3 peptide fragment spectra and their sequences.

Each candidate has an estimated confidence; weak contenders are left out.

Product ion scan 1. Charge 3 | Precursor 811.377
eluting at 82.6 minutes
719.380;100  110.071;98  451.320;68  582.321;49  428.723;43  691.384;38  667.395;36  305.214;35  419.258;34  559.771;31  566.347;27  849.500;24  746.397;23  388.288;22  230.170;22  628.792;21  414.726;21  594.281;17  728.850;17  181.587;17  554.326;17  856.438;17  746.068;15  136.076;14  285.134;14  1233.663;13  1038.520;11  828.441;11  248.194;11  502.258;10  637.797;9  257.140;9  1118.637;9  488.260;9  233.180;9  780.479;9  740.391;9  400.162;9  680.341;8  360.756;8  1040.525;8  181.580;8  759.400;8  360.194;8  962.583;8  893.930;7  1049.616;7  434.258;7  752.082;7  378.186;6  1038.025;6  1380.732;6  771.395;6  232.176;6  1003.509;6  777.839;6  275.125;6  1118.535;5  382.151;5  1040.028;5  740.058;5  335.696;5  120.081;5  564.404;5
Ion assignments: b3 719.380, Imm-H 110.071, y1 451.320, b2 582.321, b4^2 428.723, a3 691.384, y3 667.395, cleaved tag 305.214, b1 419.258, b6^2 559.771, y2 566.347, y5-H3PO4 849.500, b7-H3PO4^2 594.281, a2 554.326, b4 856.438, Imm-Y 136.076, HF internal 285.134, a4 828.441, b5^2 502.258, b8-H3PO4^2 637.797, HF-CO internal 257.140, y4 780.479, HFD internal 400.162, b3^2 360.194, y6-H3PO4 962.583, y7-H3PO4 1049.616, b5 1003.509, b10-H3PO4^2 777.839, HH internal 275.125, b6 1118.535, Imm-F 120.081
Sequence: (tmtpro)-NYHHFDS(ph)SLS(ph)LTDK(tmtpro), 98%

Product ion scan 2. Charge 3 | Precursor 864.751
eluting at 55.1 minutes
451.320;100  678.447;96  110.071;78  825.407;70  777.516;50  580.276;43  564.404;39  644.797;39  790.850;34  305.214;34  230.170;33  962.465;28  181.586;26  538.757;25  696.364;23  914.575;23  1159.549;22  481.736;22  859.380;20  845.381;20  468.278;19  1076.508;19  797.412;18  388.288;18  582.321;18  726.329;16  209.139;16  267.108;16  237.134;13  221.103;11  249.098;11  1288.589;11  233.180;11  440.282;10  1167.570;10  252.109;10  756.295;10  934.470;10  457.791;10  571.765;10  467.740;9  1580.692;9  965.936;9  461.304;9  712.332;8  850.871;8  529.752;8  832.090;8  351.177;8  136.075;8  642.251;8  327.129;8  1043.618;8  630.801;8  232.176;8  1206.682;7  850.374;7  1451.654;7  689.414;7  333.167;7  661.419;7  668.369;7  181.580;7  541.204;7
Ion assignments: y1 451.320, y3 678.447, Imm-H 110.071, b4 825.407, y4 777.516, b7-H3PO4^2 580.276, y2 564.404, b8-H3PO4^2 644.797, b10-H3PO4^2 790.850, cleaved tag 305.214, b5 962.465, b6^2 538.757, b3 696.364, y5 914.575, b7-H3PO4 1159.549, b5^2 481.736, b11-H3PO4^2 859.380, b1 468.278, b6 1076.508, a4 797.412, b2 582.321, b9-H3PO4^2 726.329, HV-CO internal 209.139, EH internal 267.108, HV internal 237.134, EH-H2O internal 249.098, b8-H3PO4 1288.589, a1 440.282, HN internal 252.109, a5 934.470, y5^2 457.791, b10-H3PO4 1580.692, b13-H3PO4^2 965.936, b6-H2O^2 529.752, precursor-H3PO4^3 832.090, HVN internal 351.177, Imm-Y 136.075, y6 1043.618, y7 1206.682, b9-H3PO4 1451.654, y3-NH3 661.419, y8^2 668.369
Sequence: (tmtpro)-YNNEHNT(ph)EYEHVNIK(tmtpro), 99%

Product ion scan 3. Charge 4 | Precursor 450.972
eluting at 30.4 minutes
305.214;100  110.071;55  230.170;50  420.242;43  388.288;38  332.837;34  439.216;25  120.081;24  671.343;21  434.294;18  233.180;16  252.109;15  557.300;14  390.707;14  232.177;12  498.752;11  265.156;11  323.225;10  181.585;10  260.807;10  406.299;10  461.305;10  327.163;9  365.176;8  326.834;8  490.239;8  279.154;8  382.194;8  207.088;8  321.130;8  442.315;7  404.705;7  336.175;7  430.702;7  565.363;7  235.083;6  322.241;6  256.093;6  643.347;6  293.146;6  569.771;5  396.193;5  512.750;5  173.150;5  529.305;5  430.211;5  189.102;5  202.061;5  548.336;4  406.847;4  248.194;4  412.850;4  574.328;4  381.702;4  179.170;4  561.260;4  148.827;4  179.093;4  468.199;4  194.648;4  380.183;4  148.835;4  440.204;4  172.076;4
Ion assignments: cleaved tag 305.214, Imm-H 110.071, b1 420.242, b5-H3PO4^2 439.216, Imm-F 120.081, b3 671.343, y1-NH3 434.294, b2 557.300, b2^2 279.154, b4^2 404.705, b3^2 336.175, y2 565.363, a3 643.347, b7-H3PO4^2 569.771, b4-NH3^2 396.193, b6-H3PO4^2 512.750, a2 529.305, y2-NH3 548.336
Sequence: (tmtpro)-DHNHS(ph)FNNK(tmtpro), 99%

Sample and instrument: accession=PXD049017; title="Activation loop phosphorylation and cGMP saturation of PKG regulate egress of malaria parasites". Sample origin: Plasmodium falciparum 3D7. The sample: strain: 3D7; material: schizonts; treatment: compound 2 for 2 h then washout for 15 min; extract: phosphopeptides (SMOAC TiO2 and Fe-NTA), high pH reversed-phase fraction; tmt mix: PKG-GFP control, pkg T695A and pkg T695E lines (rapamycin treated), 3 biological x 2 technical replicates; fraction: 4. The digestion used trypsin. Instrument = Orbitrap Eclipse; fragmentation = HCD.